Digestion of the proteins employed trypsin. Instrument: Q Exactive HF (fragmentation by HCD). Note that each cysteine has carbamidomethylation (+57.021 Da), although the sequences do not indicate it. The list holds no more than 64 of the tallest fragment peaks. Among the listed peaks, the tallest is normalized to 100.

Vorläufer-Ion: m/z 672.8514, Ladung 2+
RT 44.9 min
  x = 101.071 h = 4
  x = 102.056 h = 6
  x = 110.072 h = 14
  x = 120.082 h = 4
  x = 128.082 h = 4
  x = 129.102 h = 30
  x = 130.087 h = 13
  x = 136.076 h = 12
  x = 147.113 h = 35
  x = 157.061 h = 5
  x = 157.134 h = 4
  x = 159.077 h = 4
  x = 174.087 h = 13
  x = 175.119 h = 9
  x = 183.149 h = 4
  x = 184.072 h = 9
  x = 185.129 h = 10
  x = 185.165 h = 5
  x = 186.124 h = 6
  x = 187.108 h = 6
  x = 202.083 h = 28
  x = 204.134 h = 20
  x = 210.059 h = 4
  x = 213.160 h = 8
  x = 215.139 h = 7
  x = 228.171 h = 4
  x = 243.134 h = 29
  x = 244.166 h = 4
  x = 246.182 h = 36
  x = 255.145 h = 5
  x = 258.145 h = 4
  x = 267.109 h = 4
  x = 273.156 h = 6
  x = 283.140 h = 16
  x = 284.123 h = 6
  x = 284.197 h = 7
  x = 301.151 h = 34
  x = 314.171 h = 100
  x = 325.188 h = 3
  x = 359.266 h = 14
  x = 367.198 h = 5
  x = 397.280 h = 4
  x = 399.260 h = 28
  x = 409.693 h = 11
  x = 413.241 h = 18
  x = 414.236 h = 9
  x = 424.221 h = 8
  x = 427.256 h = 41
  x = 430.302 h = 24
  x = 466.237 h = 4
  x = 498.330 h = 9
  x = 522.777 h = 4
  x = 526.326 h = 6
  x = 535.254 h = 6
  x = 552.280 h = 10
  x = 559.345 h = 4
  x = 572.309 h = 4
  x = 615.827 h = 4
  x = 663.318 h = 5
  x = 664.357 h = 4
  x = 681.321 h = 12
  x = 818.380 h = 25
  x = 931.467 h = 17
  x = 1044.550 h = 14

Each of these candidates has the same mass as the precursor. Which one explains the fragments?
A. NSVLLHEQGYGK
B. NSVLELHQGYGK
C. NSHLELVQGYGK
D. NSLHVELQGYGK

A. How many b and y ions match? 17 for A, 14 for B, 8 for C and 8 for D.

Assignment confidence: 99%
What each peak is: imm Q = 101.071, imm E = 102.056, imm H = 110.072, y_1-18 = 129.102, y_1-17 = 130.087, imm Y = 136.076, y_1 = 147.113, a_2 = 174.087, b_2-18 = 184.072, int(VL-28) = 185.165, y_2-18 = 186.124, y_2-17 = 187.108, b_2 = 202.083, y_2 = 204.134, int(VL) = 213.160, int(HE) = 267.109, a_3 = 273.156, b_3-18 = 283.140, b_3-17 = 284.123, b_3 = 301.151, y_3 = 367.198, y_7^2+ = 409.693, b_4 = 414.236, y_4 = 424.221, y_8^2+ = 466.237, y_9^2+ = 522.777, y_5-17 = 535.254, y_5 = 552.280, y_10^2+ = 572.309, y_11^2+ = 615.827, y_6 = 681.321, y_7 = 818.380, y_8 = 931.467, y_9 = 1044.550